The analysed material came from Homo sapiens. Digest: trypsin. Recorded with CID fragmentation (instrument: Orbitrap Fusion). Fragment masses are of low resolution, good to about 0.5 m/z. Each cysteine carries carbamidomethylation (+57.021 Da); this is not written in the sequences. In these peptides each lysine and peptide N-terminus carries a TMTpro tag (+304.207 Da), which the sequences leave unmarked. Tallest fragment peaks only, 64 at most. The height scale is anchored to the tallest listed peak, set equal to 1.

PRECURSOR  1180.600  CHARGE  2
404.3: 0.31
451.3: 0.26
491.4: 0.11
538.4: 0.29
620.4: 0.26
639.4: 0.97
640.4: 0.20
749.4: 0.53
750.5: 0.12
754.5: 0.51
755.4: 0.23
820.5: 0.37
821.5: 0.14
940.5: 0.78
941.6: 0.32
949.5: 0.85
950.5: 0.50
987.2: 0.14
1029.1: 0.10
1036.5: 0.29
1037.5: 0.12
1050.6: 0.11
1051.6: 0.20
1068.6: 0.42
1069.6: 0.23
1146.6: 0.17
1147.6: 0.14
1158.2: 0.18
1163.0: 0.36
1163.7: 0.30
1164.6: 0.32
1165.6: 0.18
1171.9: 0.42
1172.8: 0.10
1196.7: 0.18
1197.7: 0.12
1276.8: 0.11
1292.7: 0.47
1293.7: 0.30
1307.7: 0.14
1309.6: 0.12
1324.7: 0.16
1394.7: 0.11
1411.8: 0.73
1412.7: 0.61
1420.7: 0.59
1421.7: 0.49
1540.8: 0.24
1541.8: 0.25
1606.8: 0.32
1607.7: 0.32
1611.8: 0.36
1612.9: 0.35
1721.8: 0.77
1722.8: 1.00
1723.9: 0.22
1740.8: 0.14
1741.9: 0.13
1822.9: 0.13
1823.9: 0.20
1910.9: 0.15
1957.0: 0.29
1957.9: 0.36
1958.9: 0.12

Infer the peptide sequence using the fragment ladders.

Taking the precursor at m/z 1180.600 with its charge of 2+, we get a neutral mass of 2359.185 Da.

In the y series, reading runs from the C-terminus and begins at water plus a proton (19.018):
y1 451.3: +432.3 = K(+304.21)
y2 538.4: +87.1 = S
y3 639.4: +101.0 = T
y4 754.5: +115.1 = D
y5 940.5: +186.0 = W
y6 1068.6: +128.1 = Q
y7 1196.7: +128.1 = Q
y8 1324.7: +128.0 = Q
y9 1411.8: +87.1 = S
y10 1540.8: +129.0 = E
y11 1611.8: +71.0 = A
y12 1740.8: +129.0 = E
y14 1957.0: +216.2 = a gap that fits D + T, or E + S (order open)
Interval from the last y ion to the full peptide (MH+): 403.2 = V with the terminal +304.21

b series from the N-terminal end, starting value H+ (1.007):
b1 404.3: +403.3 = V with the terminal +304.21
b2 491.4: +87.1 = S
b3 620.4: +129.0 = E
b4 749.4: +129.0 = E
b5 820.5: +71.1 = A
b6 949.5: +129.0 = E
b7 1036.5: +87.0 = S
b8 1164.6: +128.1 = Q
b9 1292.7: +128.1 = Q
b10 1420.7: +128.0 = Q
b11 1606.8: +186.1 = W
b12 1721.8: +115.0 = D
b13 1822.9: +101.1 = T
From the last b ion to the whole peptide (MH+ - H2O): 519.3 = a gap that fits K(+304.21) + S (order open)

The matching peptide is VSEEAESQQQWDTSK; 2359.179 Da is its calculated mass.

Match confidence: firm
Peak assignments: y3 (639.4) | b6 (949.5) | y5 (940.5) | b12 (1721.8) | y9 (1411.8) | y9 isotope (1412.7) | b10 (1420.7) | b4 (749.4) | y4 (754.5) | b6 isotope (950.5) | b10 isotope (1421.7) | b9 (1292.7) | p-H2O 2+ (1171.9) | y6 (1068.6) | b5 (820.5) | y14 isotope (1957.9) | y11 (1611.8) | y11 isotope (1612.9) | b11 isotope (1607.7) | y5 isotope (941.6) | b8 (1164.6) | b11 (1606.8) | b1 (404.3) | b9 isotope (1293.7) | y14 (1957.0) | b7 (1036.5) | y2 (538.4) | b3 (620.4) | y1 (451.3) | y10 isotope (1541.8) | y10 (1540.8) | y6 isotope (1069.6) | y4 isotope (755.4) | y3 isotope (640.4) | y6-NH3 (1051.6) | b8 isotope (1165.6) | y7 (1196.7) | b8-H2O (1146.6) | y8 (1324.7) | b5 isotope (821.5) | y12 (1740.8) | y8-NH3 (1307.7) | b13 (1822.9) | y12 isotope (1741.9) | b7 isotope (1037.5) | b4 isotope (750.5) | y7 isotope (1197.7) | y9-NH3 (1394.7) | b2 (491.4) | y6-H2O (1050.6)